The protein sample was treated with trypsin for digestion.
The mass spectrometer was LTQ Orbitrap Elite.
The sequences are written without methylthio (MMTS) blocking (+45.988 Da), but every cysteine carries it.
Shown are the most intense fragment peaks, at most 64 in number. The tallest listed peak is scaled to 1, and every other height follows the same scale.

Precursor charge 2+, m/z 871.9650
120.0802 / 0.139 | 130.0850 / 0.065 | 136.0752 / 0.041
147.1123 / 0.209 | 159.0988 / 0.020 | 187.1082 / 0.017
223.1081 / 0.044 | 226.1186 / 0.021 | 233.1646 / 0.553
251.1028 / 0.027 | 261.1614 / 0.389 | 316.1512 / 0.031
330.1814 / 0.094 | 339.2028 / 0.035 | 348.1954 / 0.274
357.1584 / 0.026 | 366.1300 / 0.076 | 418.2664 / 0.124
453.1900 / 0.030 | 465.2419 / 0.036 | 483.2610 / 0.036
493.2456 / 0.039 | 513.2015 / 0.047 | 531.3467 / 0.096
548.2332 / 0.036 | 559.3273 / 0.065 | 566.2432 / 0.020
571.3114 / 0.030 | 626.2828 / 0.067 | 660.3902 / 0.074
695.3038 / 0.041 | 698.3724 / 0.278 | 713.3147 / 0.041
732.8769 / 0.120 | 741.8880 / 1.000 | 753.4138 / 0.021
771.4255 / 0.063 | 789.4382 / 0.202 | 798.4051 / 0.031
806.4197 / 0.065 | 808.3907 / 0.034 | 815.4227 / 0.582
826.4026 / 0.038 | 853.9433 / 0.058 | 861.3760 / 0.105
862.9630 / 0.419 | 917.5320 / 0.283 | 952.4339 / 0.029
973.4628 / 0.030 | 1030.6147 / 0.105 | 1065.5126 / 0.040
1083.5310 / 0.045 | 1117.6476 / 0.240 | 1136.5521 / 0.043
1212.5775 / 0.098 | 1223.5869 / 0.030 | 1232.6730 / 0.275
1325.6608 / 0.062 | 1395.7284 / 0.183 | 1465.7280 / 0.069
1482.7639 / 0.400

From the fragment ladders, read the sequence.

Precursor m/z = 871.9650, charge = 2+, neutral mass = 1741.915 Da.

y series, read from the C-terminus, starting from water plus a proton (19.018):
y1 147.1123: +128.0945 = K
y ion 418.2664: +271.1541 = an unassigned stretch
y ion 531.3467: +113.0803 = L/I
y ion 660.3902: +129.0435 = E
y ion 789.4382: +129.0480 = E
y ion 917.5320: +128.0938 = K
y ion 1030.6147: +113.0827 = L/I
y ion 1117.6476: +87.0329 = S
y ion 1232.6730: +115.0254 = D
y ion 1395.7284: +163.0554 = Y
y ion 1482.7639: +87.0355 = S
From the last y ion to the intact peptide (MH+): 260.16 = a gap that could be F + L/I

Reading the b ions from the N-terminus, with a proton (1.007) as the start:
b2 261.1614: +260.1541 = a gap that could be F + L/I
b3 348.1954: +87.0340 = S
b5 626.2828: +278.0874 = a gap that could be D + Y, or M + M(+15.99)
b6 713.3147: +87.0319 = S
b7 826.4026: +113.0879 = L/I
b9 1083.5310: +257.1284 = a gap that could be A + W, or E + K
b10 1212.5775: +129.0465 = E
b11 1325.6608: +113.0833 = L/I

These singly charged ions give only part of the sequence: <gap 260.1541>SYDSLKEEL<gap 271.1541>K. Leu and Ile weigh the same, so both are written L.

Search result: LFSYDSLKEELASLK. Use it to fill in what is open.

Gap 260.1541 -> LF (260.152)
Gap 271.1541 -> ASL (271.153)
Total: 1741.914 Da calculated, 1741.915 Da from the precursor.

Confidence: very high, 99%
Identified fragments:
  120.0802 immonium F
  130.0850 y1-NH3
  136.0752 immonium Y
  147.1123 y1
  223.1081 SY-CO internal
  233.1646 a2
  251.1028 SY internal
  261.1614 b2
  316.1512 DSL internal
  330.1814 b3-H2O
  348.1954 b3
  366.1300 SYD internal
  418.2664 y4
  493.2456 b4-H2O
  513.2015 FSYD internal
  531.3467 y5
  559.3273 y10 2+
  626.2828 b5
  660.3902 y6
  695.3038 b6-H2O
  698.3724 y12 2+
  713.3147 b6
  732.8769 y13-H2O 2+
  741.8880 y13 2+
  771.4255 y7-H2O
  789.4382 y7
  798.4051 a7
  806.4197 y14-H2O 2+
  808.3907 b7-H2O
  815.4227 y14 2+
  826.4026 b7
  862.9630 parent-H2O 2+
  917.5320 y8
  1030.6147 y9
  1083.5310 b9
  1117.6476 y10
  1212.5775 b10
  1232.6730 y11
  1325.6608 b11
  1395.7284 y12
  1465.7280 b13-H2O
  1482.7639 y13